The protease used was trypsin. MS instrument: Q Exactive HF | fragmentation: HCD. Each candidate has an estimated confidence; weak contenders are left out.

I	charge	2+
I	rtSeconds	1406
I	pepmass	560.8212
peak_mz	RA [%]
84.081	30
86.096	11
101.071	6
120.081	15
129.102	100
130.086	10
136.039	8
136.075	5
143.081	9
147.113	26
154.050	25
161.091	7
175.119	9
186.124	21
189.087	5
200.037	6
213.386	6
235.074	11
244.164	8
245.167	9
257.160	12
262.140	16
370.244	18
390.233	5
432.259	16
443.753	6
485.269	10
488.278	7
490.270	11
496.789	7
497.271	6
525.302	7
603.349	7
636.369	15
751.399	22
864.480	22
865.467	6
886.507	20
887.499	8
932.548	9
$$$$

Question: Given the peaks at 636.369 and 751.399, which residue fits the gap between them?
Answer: That is a gap of 115.030, so it matches aspartate (D) (residue mass 115.027).

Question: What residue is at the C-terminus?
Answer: K = lysine.

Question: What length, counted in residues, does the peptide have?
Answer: A total of 10 residues.

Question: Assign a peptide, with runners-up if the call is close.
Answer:
* AGKIDFKVDK | confident

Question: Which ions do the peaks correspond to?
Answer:
* 129.10 = y1-H2O
* 84.08 = immonium K-NH3
* 147.11 = y1
* 751.40 = y6
* 864.48 = y7
* 370.24 = b4
* 262.14 = y2
* 636.37 = y5
* 120.08 = immonium F
* 257.16 = b3
* 86.10 = immonium L/I
* 485.27 = b5
* 130.09 = y1-NH3
* 496.79 = y8++
* 488.28 = y8-NH3++
* 525.30 = y9++
* 101.07 = a2

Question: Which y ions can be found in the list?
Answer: y1, y2, y5, y6, y7, y8 and y9.

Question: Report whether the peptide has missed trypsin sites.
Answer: Cleavage did not occur after K3 and K7; the total is 2.

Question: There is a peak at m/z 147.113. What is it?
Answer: mz=147.113; ion=y1; description=the last residue (K), charge 1+

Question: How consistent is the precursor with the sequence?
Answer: A theoretical m/z of 560.8217 puts the error at -0.9 ppm.